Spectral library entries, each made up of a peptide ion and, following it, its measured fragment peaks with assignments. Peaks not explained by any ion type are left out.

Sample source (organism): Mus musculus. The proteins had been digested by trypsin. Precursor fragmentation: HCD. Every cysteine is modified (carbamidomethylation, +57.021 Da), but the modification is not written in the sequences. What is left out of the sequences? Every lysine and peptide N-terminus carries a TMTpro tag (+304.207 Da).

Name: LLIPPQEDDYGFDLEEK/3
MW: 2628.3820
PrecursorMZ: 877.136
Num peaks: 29
120.081 5 Imm-F
136.076 8 Imm-Y
226.119 3 internal PQ
305.214 4 whole tag
320.124 3 internal GFD
323.172 6 internal PPQ
390.304 3 a1
418.299 16 b1
451.321 21 y1
452.214 6 internal PPQE
503.389 2 a2
531.383 45 b2
562.352 3 y2-H2O
567.241 8 internal PPQED
580.363 23 y2
585.215 2 internal PQEDD
616.472 8 a3
644.467 100 b3
682.268 26 internal PPQEDD
691.395 4 y3-H2O
709.406 23 y3
822.490 11 y4
937.517 16 y5
993.469 7 y14++
993.971 11 y14++ M+1
1084.585 4 y6
1141.607 11 y7
1304.670 2 y8
1325.730 3 b9
P(correct): 99%

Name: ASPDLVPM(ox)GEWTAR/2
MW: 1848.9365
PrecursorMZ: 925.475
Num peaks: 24
175.119 4 y1
246.156 2 y2
305.215 2 whole tag
348.257 3 a1
376.252 11 b1
435.289 2 a2
463.284 10 b2
533.284 5 y4
675.364 12 b4
719.347 2 y6
788.448 8 b5
859.521 4 a6
887.517 16 b6
893.476 100 precursor-CH4SO++
899.438 13 y8-CH4SO
916.471 3 precursor-H2O++
963.435 6 y8
998.507 3 y9-CH4SO
1111.589 14 y10-CH4SO
1175.588 4 y10
1323.672 11 y12-CH4SO
1387.670 4 y12
1410.704 8 y13-CH4SO
1474.703 3 y13
P(correct): 99%

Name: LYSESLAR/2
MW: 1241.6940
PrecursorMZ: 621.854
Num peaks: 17
136.076 33 Imm-Y
158.092 20 y1-NH3
175.119 100 y1
229.129 30 y2-NH3
305.214 28 whole tag
390.304 16 a1
418.298 40 b1
446.272 72 y4
581.361 25 b2
612.849 24 precursor-H2O++
668.392 15 b3
797.437 49 b4
825.410 61 y7
866.460 31 b5-H2O
884.468 51 b5
997.551 34 b6
1068.590 30 b7
P(correct): 99%